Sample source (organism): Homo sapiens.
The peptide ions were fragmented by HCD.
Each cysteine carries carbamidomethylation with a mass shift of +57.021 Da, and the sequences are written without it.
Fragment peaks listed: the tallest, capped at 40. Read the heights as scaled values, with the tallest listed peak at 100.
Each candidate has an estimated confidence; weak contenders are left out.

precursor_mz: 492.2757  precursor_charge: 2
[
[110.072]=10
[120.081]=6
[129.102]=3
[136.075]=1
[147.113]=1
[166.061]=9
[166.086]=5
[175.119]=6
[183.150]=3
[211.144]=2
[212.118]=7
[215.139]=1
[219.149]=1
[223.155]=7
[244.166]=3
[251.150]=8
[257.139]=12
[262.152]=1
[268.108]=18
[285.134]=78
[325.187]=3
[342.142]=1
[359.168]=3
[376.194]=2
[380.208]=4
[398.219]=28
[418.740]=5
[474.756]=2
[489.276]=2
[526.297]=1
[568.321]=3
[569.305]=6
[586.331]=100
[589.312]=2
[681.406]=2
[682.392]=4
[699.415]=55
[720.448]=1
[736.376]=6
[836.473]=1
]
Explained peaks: {"175.119": "y1", "262.152": "y2", "376.194": "y3", "489.276": "y4", "586.331": "y5", "699.415": "y6", "836.473": "y7", "418.740": "y7²⁺", "285.134": "b2", "398.219": "b3", "359.168": "y3-NH3", "568.321": "y5-H2O", "569.305": "y5-NH3", "681.406": "y6-H2O", "682.392": "y6-NH3", "380.208": "b3-H2O", "257.139": "a2", "183.150": "LP-CO internal", "211.144": "LP internal", "223.155": "HL-CO internal", "251.150": "HL internal", "325.187": "PIN internal", "110.072": "immonium H", "120.081": "immonium F"}
Peptide: FHLPINSR, very strong
Elemental formula: C45H70N14O11; Calculated monoisotopic mass: 982.5348 Da; Precursor mass error: +2.0 ppm; Cleavages seen: 7 of 7; Source protein: Transmembrane emp24 domain-containing protein 10 (TMED10, P49755); Species: Homo sapiens; Order not fixed by the main ion series: none